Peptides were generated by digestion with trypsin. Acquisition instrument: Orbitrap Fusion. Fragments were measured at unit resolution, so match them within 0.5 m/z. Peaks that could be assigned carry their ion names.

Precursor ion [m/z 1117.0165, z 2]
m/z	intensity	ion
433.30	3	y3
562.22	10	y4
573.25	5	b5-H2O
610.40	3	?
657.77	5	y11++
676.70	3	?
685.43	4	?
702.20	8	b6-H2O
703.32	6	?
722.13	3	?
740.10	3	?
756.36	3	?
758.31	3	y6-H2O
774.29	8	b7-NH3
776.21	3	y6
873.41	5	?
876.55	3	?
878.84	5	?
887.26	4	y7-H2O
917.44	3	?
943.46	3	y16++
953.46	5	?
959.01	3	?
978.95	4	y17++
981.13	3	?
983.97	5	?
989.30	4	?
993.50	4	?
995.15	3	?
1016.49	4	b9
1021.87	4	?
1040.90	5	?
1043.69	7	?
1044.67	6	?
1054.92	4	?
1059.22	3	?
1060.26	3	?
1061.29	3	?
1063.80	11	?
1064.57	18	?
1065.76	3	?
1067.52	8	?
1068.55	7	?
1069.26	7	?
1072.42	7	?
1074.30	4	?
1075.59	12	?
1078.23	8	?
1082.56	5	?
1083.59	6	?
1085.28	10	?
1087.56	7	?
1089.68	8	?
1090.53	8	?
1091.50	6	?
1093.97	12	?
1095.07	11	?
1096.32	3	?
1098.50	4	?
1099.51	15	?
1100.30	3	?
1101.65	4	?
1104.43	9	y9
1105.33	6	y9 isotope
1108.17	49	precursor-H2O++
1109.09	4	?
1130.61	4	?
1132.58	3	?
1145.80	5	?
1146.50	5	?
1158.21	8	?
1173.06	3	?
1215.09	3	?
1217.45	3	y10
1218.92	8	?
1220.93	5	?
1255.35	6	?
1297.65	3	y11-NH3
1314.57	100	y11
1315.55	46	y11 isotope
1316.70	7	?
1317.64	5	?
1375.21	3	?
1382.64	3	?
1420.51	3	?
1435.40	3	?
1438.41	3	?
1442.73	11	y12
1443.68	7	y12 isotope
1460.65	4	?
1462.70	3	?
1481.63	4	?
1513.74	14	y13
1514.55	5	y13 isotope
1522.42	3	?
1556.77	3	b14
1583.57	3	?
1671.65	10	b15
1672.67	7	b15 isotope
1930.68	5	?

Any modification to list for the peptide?
Modifications to report: none.

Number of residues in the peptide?
19 residues.

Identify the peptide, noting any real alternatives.
EFAENEAKPIAQEVDEEER
Estimated probability: 99%

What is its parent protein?
Acyl-CoA dehydrogenase (B2M23_01180, A0AAC9W1U1), residues 18 to 36.

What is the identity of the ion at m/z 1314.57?
Peak m/z 1314.57 -> y11: the last 11 residues (PIAQEVDEEER), charge 1+.

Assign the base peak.
m/z: 1314.57 | Ion: y11 | Description: the last 11 residues (PIAQEVDEEER), charge 1+